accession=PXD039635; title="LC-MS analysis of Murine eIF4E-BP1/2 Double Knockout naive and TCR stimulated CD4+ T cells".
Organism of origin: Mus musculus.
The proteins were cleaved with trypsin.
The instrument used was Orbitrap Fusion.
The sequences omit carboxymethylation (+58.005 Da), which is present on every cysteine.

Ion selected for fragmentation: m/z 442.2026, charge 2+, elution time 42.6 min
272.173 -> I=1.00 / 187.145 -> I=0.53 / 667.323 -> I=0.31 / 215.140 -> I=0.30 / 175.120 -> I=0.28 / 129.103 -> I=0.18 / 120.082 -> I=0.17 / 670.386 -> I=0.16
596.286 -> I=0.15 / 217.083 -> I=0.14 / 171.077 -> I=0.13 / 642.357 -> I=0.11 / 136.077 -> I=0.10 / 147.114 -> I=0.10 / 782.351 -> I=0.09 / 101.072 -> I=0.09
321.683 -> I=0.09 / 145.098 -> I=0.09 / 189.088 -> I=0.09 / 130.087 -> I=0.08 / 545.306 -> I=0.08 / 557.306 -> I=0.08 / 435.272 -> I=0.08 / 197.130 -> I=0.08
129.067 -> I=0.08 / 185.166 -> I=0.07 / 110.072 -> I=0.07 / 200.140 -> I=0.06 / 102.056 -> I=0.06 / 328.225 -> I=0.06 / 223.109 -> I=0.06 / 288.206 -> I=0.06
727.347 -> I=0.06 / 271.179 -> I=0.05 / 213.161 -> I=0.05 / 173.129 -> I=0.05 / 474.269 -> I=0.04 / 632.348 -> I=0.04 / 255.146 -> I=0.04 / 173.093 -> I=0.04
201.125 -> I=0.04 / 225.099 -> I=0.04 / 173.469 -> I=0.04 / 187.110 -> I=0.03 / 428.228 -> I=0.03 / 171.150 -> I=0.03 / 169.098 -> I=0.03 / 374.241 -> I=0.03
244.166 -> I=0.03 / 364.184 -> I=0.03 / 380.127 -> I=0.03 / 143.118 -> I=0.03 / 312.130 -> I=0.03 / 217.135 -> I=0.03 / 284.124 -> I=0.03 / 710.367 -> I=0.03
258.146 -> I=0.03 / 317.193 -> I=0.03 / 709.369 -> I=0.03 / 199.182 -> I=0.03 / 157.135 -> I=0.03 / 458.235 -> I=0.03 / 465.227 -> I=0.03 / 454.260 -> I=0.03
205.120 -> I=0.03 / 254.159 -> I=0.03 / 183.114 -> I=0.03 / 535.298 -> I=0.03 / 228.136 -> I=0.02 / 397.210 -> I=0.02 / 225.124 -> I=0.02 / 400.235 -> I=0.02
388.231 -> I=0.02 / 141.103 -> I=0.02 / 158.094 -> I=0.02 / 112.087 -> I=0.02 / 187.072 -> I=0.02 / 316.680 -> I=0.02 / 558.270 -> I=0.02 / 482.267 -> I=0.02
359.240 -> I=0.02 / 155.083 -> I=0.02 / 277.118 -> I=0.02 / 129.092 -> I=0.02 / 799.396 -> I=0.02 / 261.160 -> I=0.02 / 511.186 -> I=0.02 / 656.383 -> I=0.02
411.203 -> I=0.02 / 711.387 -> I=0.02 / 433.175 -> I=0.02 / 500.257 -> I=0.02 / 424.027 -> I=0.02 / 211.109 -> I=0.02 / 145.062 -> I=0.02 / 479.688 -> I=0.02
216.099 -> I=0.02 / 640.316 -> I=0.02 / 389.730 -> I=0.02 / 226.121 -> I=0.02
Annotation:
* 175.120 = y1
* 288.206 = y2
* 435.272 = y3
* 596.286 = y4
* 667.323 = y5
* 782.351 = y6
* 217.083 = b2
* 158.094 = y1-NH3
* 271.179 = y2-NH3
* 189.088 = a2
* 380.127 = internal-ACF
* 112.087 = immonium R-NH3
* 120.082 = immonium F
Top hit: TDACFIR, very strong, 99%
Elemental formula: C37H58N10O13S | Precursor error: +0.1 ppm | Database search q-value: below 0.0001 | Protein match: 26S proteasome regulatory subunit 7 (Psmc2, P46471) | Position in protein: 233-239 | Protein's organism: Mus musculus | Observed mass: 882.391 Da
Probable second peptide in the scan: TLLVADPR/2 at m/z 442.76, with b2 215.140, y2 272.173, b3 328.225, y4 458.235, y5 557.306, y6 670.386